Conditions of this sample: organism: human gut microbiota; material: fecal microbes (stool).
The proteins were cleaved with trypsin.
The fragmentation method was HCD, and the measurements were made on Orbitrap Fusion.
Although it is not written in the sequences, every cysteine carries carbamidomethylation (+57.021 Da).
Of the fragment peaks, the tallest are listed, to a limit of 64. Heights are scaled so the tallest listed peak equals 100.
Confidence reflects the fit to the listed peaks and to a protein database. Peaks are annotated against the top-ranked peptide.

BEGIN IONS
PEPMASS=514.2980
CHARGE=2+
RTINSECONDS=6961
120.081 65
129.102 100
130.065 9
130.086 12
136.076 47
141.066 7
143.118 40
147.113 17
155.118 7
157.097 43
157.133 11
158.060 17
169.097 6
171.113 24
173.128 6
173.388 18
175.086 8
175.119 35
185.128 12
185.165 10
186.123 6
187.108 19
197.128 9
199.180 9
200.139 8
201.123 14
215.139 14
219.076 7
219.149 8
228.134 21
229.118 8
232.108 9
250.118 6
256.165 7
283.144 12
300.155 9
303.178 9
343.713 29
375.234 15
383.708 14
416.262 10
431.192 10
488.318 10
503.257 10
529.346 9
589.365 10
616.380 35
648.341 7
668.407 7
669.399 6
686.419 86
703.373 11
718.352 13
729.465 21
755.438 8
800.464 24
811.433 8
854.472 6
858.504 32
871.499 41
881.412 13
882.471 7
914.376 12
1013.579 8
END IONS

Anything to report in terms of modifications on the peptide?
Yes, the peptide is modified: carbamylation on the N-terminus.

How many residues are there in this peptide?
9 amino acid residues.

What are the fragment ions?
175.12 -> y(1) +R; 375.23 -> y(3) +LS; 488.32 -> y(4) +I; 589.37 -> y(5) +T; 686.42 -> y(6) +P; 343.71 -> y(6)^2; 800.46 -> y(7) +N; 871.50 -> y(8) +A; 157.10 -> b(1) +[Carbamyl]-I; 228.13 -> b(2) +A; 668.41 -> y(6)-H2O; 669.40 -> y(6)-NH3; 854.47 -> y(8)-NH3; 129.10 -> a(1); 200.14 -> a(2)

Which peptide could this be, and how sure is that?
[Carbamyl]-IANPTILSR
ID confidence: fairly high

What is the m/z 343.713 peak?
What appears at m/z 343.713 is y(6)^2, namely the last 6 residues (PTILSR), charge 2+.

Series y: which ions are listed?
y1, y3, y4, y5, y6, y7 and y8.